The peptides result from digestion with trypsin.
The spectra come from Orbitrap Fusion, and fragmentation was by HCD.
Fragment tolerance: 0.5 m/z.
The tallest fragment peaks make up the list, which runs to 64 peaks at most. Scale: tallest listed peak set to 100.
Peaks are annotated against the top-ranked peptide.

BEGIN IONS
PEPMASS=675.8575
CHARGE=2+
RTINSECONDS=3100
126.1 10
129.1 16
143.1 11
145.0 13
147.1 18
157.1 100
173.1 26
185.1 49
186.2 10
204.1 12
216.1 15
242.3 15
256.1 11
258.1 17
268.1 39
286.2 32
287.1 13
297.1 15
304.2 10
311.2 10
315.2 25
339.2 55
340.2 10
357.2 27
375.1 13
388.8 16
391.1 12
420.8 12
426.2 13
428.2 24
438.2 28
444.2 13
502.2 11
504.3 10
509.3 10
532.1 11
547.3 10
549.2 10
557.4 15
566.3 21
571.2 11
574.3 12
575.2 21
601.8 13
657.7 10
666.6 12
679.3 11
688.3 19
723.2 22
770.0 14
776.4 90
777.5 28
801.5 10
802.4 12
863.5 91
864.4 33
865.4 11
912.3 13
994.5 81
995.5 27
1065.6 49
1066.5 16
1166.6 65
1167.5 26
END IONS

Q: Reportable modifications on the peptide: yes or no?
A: No reportable modification.

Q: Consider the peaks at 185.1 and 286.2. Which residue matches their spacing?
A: A residue mass of 101.0, that of threonine (T), matches the observed gap of 101.1.

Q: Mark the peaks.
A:
129.1 → y1-18
147.1 → y1
157.1 → a2
185.1 → b2
258.1 → a3 or y2-17
268.1 → b3-18
286.2 → b3
339.2 → b4-18
357.2 → b4
388.8 → y6^2+
438.2 → y3
547.3 → a6
549.2 → y4-17
566.3 → y4
575.2 → b6
679.3 → y5
776.4 → y6
777.5 → y6 13C
863.5 → y7
864.4 → y7 13C
994.5 → y8
995.5 → y8 13C
1065.6 → y9
1066.5 → y9 13C
1166.6 → y10
1167.5 → y10 13C

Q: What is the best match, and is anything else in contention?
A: AITAMSPLQYQK (very high, 99%)